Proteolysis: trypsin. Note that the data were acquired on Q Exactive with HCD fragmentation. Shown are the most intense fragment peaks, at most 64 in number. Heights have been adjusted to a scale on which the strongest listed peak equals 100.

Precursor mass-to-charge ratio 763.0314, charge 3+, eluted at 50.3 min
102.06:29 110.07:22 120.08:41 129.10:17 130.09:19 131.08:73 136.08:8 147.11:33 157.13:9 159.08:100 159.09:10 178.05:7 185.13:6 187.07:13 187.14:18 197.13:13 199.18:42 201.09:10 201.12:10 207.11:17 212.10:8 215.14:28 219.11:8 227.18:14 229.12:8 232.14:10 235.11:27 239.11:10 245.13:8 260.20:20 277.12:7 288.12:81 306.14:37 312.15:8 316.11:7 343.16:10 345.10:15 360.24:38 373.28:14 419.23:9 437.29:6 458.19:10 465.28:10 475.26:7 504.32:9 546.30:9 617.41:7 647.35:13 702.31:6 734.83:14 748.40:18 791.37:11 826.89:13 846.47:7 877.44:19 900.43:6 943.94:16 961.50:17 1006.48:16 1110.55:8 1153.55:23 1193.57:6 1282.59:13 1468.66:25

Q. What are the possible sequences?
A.
1. SAEISFALGEEFEETTADGRK 0.99

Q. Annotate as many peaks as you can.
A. imm. E = 102.06 | imm. F = 120.08 | y1-H2O = 129.10 | y1-NH3 = 130.09 | a2 = 131.08 | y1 = 147.11 | int. AL-CO = 157.13 | b2 = 159.08 | int. AL = 185.13 | int. GE = 187.07 | int. AE = 201.09 | int. IS = 201.12 | int. SF-CO = 207.11 | int. FA = 219.11 | int. SF = 235.11 | int. EF = 277.12 | b3 = 288.12 | int. SFA = 306.14 | int. GEE = 316.11 | y3 = 360.24 | int. ISFA = 419.23 | y4 = 475.26 | y5 = 546.30 | y6 = 647.35 | y13(2+) = 734.83 | y7 = 748.40 | y14(2+) = 791.37 | y15(2+) = 826.89 | y8 = 877.44 | y16(2+) = 900.43 | y17(2+) = 943.94 | y9 = 1006.48 | y10 = 1153.55 | y11 = 1282.59 | y13 = 1468.66

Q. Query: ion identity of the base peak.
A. That peak, m/z 159.08, is b2: the first 2 residues (SA), charge 1+.